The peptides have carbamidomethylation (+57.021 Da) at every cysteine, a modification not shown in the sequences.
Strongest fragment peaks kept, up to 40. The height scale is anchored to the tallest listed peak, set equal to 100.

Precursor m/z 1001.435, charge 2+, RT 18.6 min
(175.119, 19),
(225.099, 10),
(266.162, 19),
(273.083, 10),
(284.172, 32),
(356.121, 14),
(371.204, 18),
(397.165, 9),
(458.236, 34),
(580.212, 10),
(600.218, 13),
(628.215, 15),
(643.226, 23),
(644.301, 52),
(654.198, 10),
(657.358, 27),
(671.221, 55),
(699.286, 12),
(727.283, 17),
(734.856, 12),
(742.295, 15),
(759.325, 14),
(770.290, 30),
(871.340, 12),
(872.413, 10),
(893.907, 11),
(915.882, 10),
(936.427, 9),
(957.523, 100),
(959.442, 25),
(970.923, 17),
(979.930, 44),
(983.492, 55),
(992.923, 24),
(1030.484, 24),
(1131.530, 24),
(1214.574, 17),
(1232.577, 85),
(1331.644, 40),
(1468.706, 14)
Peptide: [Carbamyl]-GDGTCHVTTASLDGESSHK
Probability: 0.99
Molecular formula: C78H124N26O34S | Explained intensity: 65% | Cleavages seen: 14 of 18 | Precursor neutral mass: 2000.855 Da | Order taken from the database: G1-D2, T4-C5, G14-E15, H18-K19
Peak labels: 225.099: int(SH), 266.162: y2-H2O+, 273.083: b3+, 284.172: y2+, 356.121: b4-H2O+, 371.204: y3+, 397.165: int(CHV), 458.236: y4+, 643.226: a6+, 644.301: y6+, 671.221: b6+, 699.286: b14-H2O++, 734.856: y14++, 742.295: y7-NH3+, 759.325: y7+, 770.290: b7+, 871.340: b8+, 872.413: y8+, 893.907: y17++, 959.442: y9+, 992.923: precursor-NH3++, 1030.484: y10+, 1131.530: y11+, 1214.574: y12-H2O+, 1232.577: y12+, 1331.644: y13+, 1468.706: y14+

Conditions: In terms of species, the sample is from Homo sapiens. The sample: clinical group: histologically normal; time: adult; material: monocytes; extract: basic reversed-phase peptide fractionation; method: basic reversed-phase fractionation, LTQ Orbitrap Elite; fraction: 12. Digestion protease: trypsin. The fragments were produced by HCD.